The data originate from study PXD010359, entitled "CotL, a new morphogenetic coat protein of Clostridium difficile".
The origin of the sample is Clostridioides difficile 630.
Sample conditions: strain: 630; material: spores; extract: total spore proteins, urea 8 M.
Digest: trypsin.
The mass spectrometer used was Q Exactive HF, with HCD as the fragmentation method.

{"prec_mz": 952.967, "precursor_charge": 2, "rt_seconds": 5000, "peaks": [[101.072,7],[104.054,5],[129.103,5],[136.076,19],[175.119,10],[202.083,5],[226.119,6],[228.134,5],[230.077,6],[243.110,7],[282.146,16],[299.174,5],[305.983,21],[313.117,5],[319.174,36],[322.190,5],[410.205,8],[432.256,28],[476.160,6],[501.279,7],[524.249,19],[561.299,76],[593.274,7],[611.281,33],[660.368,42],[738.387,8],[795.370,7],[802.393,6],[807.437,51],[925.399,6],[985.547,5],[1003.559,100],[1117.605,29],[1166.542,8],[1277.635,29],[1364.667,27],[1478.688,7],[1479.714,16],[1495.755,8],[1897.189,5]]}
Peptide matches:
1) QAVQNSC[Carbamidomethyl]NPVFVELGSR (99%)
Mods: carbamidomethylation on C7 | Molecular formula: C80H129N25O27S | Matched intensity: 78% | Bonds covered: 11 of 16 | Protein: Stage V sporulation protein D (Sporulation-specific penicillin-binding protein) (spoVD, Q182Z0) | Location: 362-378 | Organism: Clostridioides difficile | Measured neutral mass: 1903.919 Da | Order not shown by the fragments: Q1-V3, Q4-N5, P9-V10, G15-S16
Peak annotations: y9 = 1003.56, y5 = 561.30, y7 = 807.44, y6 = 660.37, y3 = 319.17, b6-NH3 = 611.28, y10 = 1117.61, y11 = 1277.64, y4 = 432.26, y12 = 1364.67, b5-NH3 = 524.25, b3-NH3 = 282.15, y1 = 175.12, b4-NH3 = 410.21, internal QN = 243.11, a1 = 101.07, y14-NH3 2+ = 795.37, internal NSC[Carbamidomethyl]N = 476.16, internal VQ = 228.13, y9-H2O = 985.55, internal NS = 202.08, b3 = 299.17